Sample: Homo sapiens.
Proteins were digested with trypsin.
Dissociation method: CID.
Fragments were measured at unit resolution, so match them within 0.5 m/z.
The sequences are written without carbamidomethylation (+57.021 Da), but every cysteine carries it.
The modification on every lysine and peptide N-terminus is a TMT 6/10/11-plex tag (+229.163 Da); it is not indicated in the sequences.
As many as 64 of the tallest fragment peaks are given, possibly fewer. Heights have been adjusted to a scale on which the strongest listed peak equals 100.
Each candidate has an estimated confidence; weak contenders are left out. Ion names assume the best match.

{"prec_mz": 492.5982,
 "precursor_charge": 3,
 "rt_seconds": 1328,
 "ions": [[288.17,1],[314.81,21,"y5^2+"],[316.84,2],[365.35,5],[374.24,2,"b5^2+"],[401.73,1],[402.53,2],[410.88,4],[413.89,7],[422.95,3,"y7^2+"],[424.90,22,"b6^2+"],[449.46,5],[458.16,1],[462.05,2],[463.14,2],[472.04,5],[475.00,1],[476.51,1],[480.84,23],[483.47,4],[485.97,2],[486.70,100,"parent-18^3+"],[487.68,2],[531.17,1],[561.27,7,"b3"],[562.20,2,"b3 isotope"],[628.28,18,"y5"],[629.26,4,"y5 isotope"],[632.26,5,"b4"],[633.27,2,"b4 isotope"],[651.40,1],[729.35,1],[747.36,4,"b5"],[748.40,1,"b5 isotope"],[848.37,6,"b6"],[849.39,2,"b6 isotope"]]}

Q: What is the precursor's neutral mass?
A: A neutral mass of 1474.773 Da follows from (m/z − 1.00728) × 3.

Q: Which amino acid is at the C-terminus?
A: R, that is, arginine.

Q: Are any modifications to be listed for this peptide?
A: No, none.

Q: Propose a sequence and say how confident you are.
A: TMVADTPENLR
Confidence: high, 99%
Alternatives: none

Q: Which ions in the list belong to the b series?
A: b3, b4, b5 and b6.

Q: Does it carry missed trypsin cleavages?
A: No missed sites.

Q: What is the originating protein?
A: LIM and SH3 domain protein 1 (LASP1, Q14847), residues 63 to 73.

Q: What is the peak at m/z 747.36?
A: For m/z 747.36, the assignment is b5: the first 5 residues (TMVAD), charge 1+.